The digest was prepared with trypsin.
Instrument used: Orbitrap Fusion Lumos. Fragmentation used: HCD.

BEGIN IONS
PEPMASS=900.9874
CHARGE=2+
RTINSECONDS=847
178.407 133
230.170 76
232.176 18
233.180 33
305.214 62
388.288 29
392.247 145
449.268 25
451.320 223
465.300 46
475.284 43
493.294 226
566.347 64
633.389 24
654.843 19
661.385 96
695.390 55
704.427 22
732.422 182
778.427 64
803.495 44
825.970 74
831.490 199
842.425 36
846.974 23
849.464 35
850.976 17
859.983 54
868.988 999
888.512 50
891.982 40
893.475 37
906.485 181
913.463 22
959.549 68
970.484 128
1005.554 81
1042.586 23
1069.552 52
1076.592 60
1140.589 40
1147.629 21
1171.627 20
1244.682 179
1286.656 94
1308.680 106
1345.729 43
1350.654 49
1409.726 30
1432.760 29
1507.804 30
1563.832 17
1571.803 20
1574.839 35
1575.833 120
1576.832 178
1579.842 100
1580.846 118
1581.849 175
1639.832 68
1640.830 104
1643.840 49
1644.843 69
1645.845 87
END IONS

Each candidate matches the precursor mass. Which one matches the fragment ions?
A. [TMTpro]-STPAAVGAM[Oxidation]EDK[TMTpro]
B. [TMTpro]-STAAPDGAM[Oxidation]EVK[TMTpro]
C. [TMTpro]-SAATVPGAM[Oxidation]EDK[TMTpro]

Pick A, [TMTpro]-STPAAVGAM[Oxidation]EDK[TMTpro].

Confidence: near certain, 99%
Peak assignments: cleaved tag = 305.214; b1 = 392.247; y1 = 451.320; a2 = 465.300; b2-H2O = 475.284; b2 = 493.294; y2 = 566.347; a4 = 633.389; y10 2+ = 654.843; b4 = 661.385; y3 = 695.390; a5 = 704.427; b5 = 732.422; y4-CH4SO = 778.427; a6 = 803.495; b6 = 831.490; y4 = 842.425; y5-CH4SO = 849.464; prec-CH4SO 2+ = 868.988; b7 = 888.512; prec-H2O 2+ = 891.982; y6-CH4SO = 906.485; y5 = 913.463; b8 = 959.549; y6 = 970.484; y7-CH4SO = 1005.554; b9-CH4SO = 1042.586; y7 = 1069.552; y8-CH4SO = 1076.592; y8 = 1140.589; y9-CH4SO = 1147.629; b10-CH4SO = 1171.627; y10-CH4SO = 1244.682; b11-CH4SO = 1286.656; y10 = 1308.680; y11-CH4SO = 1345.729; b11 = 1350.654; y11 = 1409.726